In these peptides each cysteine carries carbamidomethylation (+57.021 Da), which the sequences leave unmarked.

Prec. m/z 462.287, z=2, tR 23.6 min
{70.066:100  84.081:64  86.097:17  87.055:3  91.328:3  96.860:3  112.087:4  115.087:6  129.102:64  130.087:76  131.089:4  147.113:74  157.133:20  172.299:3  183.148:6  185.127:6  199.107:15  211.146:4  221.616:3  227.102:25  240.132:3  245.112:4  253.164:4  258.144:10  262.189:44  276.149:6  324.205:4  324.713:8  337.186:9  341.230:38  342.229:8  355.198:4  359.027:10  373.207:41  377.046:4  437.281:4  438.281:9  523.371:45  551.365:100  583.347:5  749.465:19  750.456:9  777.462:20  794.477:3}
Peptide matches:
  ALRPLPEK | secure
Elemental formula: C42H74N12O11
Matched intensity: 85%
Species: Streptococcus pneumoniae
Order taken from the database: A1-L2
Fragment matches:
m/z 147.113: y1
m/z 373.207: y3
m/z 583.347: y5
m/z 185.127: b2
m/z 341.230: b3
m/z 438.281: b4
m/z 551.365: b5
m/z 324.713: b6^2
m/z 777.462: b7
m/z 129.102: y1-H2O
m/z 130.087: y1-NH3
m/z 258.144: y2-H2O
m/z 355.198: y3-H2O
m/z 324.205: b3-NH3
m/z 157.133: a2
m/z 523.371: a5
m/z 749.465: a7
m/z 199.107: internal-PE-CO
m/z 227.102: internal-PE
m/z 70.066: imm. P
m/z 84.081: imm. K-NH3
m/z 86.097: imm. L/I
m/z 112.087: imm. R-NH3
m/z 131.089: y1-NH3+i

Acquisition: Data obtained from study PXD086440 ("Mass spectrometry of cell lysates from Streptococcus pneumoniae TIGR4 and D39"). Species in the dataset: Streptococcus pneumoniae TIGR4 and Streptococcus pneumoniae D39. Filtered lysates separated on Superdex 75 SEC; fractions 4-5 concentrated (10 kDa cutoff), run on 12% SDS-PAGE, Coomassie-stained bands excised and trypsin-digested; LC-MS/MS on Q Exactive HF. Protein digestion was performed with trypsin. Tandem mass spectra were obtained on Q Exactive HF.